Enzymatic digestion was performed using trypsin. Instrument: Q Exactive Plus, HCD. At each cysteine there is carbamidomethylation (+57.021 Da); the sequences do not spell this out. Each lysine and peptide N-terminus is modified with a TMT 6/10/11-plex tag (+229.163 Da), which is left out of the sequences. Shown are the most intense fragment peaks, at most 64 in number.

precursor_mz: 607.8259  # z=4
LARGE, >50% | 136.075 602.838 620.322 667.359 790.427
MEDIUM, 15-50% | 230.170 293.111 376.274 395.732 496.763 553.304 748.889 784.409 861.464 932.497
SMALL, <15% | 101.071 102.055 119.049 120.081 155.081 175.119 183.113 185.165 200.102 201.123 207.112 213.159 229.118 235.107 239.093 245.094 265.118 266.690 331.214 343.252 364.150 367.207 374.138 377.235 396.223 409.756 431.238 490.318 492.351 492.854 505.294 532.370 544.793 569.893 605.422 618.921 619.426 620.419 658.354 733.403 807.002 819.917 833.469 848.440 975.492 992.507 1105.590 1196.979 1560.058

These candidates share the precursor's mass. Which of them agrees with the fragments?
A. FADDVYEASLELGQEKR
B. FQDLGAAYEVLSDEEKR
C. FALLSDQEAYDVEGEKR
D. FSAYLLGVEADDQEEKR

The peptide is FQDLGAAYEVLSDEEKR (B).

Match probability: 0.99
Peak identities: [(620.322, "b3"), (136.075, "immonium Y"), (790.427, "b5"), (602.838, "y8++"), (667.359, "y9++"), (748.889, "y10++"), (861.464, "b6"), (230.170, "intact tag"), (553.304, "y7++"), (395.732, "y4++"), (932.497, "b7"), (496.763, "y6++"), (784.409, "y11++"), (293.111, "internal-YE"), (733.403, "b4"), (207.112, "internal-AY-CO"), (175.119, "y1"), (848.440, "y13++"), (266.690, "y2++"), (658.354, "y9-H2O++"), (992.507, "y6"), (377.235, "b1"), (265.118, "internal-YE-CO"), (505.294, "b2"), (833.469, "a6"), (1105.590, "y7"), (201.123, "internal-LS"), (235.107, "internal-AY"), (229.118, "internal-DL"), (364.150, "internal-AYE"), (185.165, "internal-VL-CO"), (975.492, "y6-NH3"), (331.214, "y3++"), (200.102, "internal-GAA"), (102.055, "immonium E"), (819.917, "y12++"), (544.793, "y7-NH3++"), (101.071, "immonium Q"), (120.081, "immonium F"), (532.370, "y2"), (213.159, "internal-VL"), (183.113, "internal-LS-H2O")]